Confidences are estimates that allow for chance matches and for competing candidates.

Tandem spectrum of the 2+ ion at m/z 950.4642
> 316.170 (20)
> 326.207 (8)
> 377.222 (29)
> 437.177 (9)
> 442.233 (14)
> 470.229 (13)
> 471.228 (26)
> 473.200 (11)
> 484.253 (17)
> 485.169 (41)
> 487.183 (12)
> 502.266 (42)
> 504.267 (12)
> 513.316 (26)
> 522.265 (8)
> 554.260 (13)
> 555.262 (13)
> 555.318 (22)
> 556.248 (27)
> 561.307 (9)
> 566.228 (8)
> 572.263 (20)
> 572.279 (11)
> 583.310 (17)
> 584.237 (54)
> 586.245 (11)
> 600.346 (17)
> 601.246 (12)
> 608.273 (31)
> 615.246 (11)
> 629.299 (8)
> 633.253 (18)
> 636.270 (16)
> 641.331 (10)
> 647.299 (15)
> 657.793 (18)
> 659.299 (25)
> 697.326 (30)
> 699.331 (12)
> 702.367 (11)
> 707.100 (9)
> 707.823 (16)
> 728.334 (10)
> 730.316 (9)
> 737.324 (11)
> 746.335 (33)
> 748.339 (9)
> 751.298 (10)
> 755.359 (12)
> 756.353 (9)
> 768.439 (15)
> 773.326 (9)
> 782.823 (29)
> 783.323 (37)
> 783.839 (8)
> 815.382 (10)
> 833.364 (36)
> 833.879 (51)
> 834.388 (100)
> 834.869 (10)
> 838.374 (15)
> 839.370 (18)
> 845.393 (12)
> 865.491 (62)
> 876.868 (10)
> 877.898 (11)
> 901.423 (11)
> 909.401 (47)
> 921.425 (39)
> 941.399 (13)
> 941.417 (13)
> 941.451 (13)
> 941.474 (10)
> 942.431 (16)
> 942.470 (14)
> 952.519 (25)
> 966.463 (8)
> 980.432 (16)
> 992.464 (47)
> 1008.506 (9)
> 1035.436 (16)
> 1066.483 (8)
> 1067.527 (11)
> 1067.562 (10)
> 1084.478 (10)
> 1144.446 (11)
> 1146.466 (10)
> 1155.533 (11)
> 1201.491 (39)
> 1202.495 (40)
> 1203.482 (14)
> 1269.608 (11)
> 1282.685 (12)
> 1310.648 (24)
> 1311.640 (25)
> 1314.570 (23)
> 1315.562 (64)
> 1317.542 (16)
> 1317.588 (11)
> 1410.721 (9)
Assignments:
y4	513.32
y5 +S	600.35
y7 +PA	768.44
y8 +P	865.49
y9 +S	952.52
y10 +D	1067.56
y12 +GW	1310.65
b8	647.30
b11 +WDS	1035.44
y5-NH3	583.31
b6-H2O	473.20
b7-H2O	572.26
b8-H2O	629.30
prec-H2O²⁺	941.45
Sequence: STGGTSVGWDSPPASPLQR
Confidence: 0.90
Theoretical neutral mass: 1898.9123 Da; Error: +0.8 ppm; Protein match: Alpha-1-syntrophin (SNTA1, Q13424); Taxon: Homo sapiens; Observed mass: 1898.914 Da; Specificity: one end was not made by the enzyme; Order taken from the database: S1-V7, P13-A14, P16-R19

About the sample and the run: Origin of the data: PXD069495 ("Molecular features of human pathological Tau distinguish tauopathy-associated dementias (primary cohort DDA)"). The sample was taken from Homo sapiens. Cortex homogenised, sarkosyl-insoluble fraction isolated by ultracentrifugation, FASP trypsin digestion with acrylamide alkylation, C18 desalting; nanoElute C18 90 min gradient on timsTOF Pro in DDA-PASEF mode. Conditions of this sample: material: cerebral cortex; clinical group: Alzheimer disease; extract: sarkosyl-insoluble fraction. Protein cleavage by trypsin. Mass spectrometer used: timsTOF Pro.